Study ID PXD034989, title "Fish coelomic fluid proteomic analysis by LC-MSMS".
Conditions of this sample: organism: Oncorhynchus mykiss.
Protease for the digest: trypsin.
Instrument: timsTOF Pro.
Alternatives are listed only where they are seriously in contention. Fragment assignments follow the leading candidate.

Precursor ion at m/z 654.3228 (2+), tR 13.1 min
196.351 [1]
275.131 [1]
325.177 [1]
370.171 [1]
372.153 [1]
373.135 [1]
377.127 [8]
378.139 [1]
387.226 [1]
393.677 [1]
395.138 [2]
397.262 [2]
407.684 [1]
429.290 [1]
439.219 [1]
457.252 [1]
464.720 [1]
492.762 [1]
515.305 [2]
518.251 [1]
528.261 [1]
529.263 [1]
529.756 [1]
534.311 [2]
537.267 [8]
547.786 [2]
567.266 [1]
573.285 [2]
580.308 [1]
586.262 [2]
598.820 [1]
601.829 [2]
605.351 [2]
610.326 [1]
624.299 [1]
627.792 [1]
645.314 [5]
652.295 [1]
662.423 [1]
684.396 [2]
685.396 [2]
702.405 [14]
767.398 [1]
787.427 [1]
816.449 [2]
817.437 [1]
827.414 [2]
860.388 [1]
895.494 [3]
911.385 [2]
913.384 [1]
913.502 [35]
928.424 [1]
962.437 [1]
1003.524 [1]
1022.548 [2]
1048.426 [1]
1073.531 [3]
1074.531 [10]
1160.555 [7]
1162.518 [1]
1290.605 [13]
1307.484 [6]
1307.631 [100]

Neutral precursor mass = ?
1306.631 Da, where the mass equals 2 times (m/z − 1.00728).

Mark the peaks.
| m/z | ion |
|---|---|
| 397.262 | y(3) |
| 534.311 | y(4) |
| 605.351 | y(5) |
| 702.405 | y(6) |
| 816.449 | y(7) |
| 913.502 | y(8) |
| 457.252 | y(8)++ |
| 1073.531 | y(9) |
| 537.267 | y(9)++ |
| 1160.555 | y(10) |
| 395.138 | b(3) |
| 911.385 | b(8) |
| 377.127 | b(3)-H2O |
| 645.314 | parent-H2O++ |
| 1307.631 | parent |

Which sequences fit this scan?
FSC(cam)PNPAHHLK
Estimated probability: 99%